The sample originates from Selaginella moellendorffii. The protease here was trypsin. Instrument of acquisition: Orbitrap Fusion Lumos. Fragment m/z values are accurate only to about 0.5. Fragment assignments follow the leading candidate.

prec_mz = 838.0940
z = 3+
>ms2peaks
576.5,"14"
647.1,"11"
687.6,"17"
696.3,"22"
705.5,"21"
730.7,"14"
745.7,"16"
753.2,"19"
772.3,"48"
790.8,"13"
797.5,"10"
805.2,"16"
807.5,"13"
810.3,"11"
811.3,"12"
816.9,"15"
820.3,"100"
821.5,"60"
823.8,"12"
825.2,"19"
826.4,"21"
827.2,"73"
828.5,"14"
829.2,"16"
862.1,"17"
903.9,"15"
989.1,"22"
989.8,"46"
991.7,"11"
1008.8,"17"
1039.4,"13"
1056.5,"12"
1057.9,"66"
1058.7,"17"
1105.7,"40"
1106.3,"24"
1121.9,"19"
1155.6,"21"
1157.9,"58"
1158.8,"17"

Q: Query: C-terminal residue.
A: Residue: lysine (K).

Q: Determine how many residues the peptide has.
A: A total of 23 residues.

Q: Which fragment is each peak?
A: 576.5 y6; 647.1 b12++; 687.6 b13-H2O++; 696.3 b13++; 705.5 y19+++; 753.2 b14++; 772.3 y21+++; 825.2 y15++; 862.1 b15++; 989.1 y18++; 1057.9 y19++; 1105.7 b20++; 1155.6 b21++; 1157.9 y21++

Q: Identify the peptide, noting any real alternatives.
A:
  VVSLHGDRPDESVLW[+31.9898]TLSADVGK | 90%

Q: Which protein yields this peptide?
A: Uncharacterized protein (SELMODRAFT_140053, D8QNI7), residues 346 to 368; the same sequence is also encoded elsewhere (other genes: 1).